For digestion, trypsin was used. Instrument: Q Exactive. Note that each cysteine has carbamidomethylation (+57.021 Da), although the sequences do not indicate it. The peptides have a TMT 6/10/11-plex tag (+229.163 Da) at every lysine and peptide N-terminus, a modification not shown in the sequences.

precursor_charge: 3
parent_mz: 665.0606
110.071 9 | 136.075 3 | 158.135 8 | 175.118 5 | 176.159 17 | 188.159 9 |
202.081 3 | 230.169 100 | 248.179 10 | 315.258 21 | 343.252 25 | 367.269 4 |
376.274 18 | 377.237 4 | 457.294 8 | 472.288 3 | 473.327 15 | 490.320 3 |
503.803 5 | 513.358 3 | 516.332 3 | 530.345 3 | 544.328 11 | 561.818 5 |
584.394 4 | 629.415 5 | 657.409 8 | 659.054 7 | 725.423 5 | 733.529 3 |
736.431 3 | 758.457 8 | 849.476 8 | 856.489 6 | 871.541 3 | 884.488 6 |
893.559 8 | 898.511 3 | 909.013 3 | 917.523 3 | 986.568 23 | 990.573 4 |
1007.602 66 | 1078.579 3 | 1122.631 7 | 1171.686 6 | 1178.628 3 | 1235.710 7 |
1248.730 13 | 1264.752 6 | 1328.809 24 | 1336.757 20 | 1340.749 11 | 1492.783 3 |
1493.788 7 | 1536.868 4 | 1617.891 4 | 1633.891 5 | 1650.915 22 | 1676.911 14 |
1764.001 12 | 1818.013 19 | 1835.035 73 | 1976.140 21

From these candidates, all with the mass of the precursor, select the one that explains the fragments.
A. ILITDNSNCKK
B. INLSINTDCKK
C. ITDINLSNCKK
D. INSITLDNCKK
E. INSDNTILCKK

Answer: D

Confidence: 99%
Fragment matches: 230.17 whole tag, 315.26 a1, 343.25 b1, 367.27 y2++, 376.27 y1, 457.29 b2, 516.33 a3, 544.33 b3, 561.82 y5++, 629.42 a4, 657.41 b4, 659.05 precursor-H2O+++, 725.42 y8++, 733.53 y2, 758.46 b5, 871.54 b6, 893.56 y3, 986.57 b7, 990.57 y4-NH3, 1007.60 y4, 1122.63 y5, 1235.71 y6, 1336.76 y7, 1536.87 y9, 1617.89 b10, 1633.89 y10-NH3, 1650.92 y10